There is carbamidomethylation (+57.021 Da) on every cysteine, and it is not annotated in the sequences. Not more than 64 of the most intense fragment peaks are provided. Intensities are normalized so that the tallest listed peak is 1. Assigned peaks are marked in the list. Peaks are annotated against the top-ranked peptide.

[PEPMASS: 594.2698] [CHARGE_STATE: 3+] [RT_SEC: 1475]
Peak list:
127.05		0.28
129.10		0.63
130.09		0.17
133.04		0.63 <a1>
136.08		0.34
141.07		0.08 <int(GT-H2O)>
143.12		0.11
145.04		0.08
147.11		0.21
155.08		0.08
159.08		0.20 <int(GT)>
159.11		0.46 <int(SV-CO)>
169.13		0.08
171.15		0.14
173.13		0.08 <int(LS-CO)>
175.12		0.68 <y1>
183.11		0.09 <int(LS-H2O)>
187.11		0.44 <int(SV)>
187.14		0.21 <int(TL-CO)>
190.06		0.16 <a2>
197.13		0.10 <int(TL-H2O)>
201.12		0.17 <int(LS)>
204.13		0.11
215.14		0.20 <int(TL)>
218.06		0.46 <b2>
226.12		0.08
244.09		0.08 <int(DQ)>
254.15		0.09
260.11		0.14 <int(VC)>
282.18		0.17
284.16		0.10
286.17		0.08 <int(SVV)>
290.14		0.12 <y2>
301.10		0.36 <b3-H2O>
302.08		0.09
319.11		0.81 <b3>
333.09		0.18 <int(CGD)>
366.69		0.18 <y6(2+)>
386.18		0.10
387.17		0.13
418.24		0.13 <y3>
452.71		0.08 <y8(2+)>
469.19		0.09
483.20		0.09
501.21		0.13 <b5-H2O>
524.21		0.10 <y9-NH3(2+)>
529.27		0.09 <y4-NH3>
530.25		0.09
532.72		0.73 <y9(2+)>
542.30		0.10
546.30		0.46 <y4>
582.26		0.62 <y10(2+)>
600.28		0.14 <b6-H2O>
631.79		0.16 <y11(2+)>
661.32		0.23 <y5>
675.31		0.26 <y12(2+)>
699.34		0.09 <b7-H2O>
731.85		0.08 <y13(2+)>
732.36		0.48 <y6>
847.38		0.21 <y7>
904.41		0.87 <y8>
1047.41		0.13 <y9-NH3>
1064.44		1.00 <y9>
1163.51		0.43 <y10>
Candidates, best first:
* CGTLSVVCGDADQKDR (0.99)
PTMs: only the fixed ones
Calculated monoisotopic mass: 1779.7880 Da
Matched intensity: 79%
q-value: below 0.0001
Protein's organism: Phaeodactylum tricornutum
Precursor neutral mass: 1779.788 Da

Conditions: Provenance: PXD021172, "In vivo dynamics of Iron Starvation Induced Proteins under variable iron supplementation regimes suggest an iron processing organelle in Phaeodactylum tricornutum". The biological source of the sample is Phaeodactylum tricornutum. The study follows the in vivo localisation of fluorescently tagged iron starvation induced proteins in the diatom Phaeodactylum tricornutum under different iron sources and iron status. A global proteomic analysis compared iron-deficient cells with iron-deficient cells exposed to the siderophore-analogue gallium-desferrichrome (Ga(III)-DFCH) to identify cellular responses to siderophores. Experimental condition: material: cells. The peptides result from digestion with trypsin. The mass spectrometer used for acquisition was Q Exactive Plus.